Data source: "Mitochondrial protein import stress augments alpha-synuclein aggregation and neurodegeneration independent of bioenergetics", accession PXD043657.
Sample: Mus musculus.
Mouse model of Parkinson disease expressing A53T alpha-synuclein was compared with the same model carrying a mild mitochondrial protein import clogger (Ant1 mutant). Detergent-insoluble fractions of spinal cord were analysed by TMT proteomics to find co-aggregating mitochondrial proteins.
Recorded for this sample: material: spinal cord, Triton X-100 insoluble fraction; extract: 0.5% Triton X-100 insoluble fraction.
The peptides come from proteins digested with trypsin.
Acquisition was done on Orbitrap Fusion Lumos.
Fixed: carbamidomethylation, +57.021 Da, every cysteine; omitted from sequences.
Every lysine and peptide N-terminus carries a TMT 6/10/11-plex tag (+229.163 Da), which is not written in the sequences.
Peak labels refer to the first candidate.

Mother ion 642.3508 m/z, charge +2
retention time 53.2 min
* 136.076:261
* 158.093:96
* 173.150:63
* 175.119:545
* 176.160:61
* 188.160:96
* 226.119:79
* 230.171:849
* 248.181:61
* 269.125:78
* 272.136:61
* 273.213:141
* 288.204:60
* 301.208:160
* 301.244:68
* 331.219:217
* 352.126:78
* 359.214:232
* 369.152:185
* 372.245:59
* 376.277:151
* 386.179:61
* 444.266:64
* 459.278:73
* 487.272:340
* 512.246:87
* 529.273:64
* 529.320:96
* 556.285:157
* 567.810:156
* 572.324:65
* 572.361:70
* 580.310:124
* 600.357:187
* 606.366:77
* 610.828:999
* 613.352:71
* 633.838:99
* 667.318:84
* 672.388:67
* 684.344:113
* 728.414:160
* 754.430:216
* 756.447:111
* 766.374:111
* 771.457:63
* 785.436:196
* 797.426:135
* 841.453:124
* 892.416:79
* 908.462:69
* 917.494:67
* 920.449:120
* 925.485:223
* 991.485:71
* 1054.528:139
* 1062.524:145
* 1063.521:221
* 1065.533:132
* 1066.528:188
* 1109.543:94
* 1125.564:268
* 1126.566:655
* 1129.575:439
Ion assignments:
| m/z | ion |
|---|---|
| 175.119 | y(1) |
| 272.136 | y(2) |
| 386.179 | y(3) |
| 556.285 | y(5) |
| 684.344 | y(6) |
| 797.426 | y(7) |
| 925.485 | y(8) |
| 359.214 | b(1) |
| 487.272 | b(2) |
| 600.357 | b(3) |
| 728.414 | b(4) |
| 785.436 | b(5) |
| 158.093 | y(1)-NH3 |
| 369.152 | y(3)-NH3 |
| 667.318 | y(6)-NH3 |
| 908.462 | y(8)-NH3 |
| 331.219 | a(1) |
| 459.278 | a(2) |
| 572.361 | a(3) |
| 633.838 | precursor-NH3 2+ |
| 230.171 | cleaved tag |
Candidate: EQLQGLND(-h2o)R
Probability correct: 90%
PTMs: dehydration on D8 | Chemical formula: C51[13C]4H91N16[15N]O18 | Calculated mass: 1282.6833 Da | Cleavages seen: 8 of 8 | Precursor neutral mass: 1282.687 Da | Stretches of unproven order: none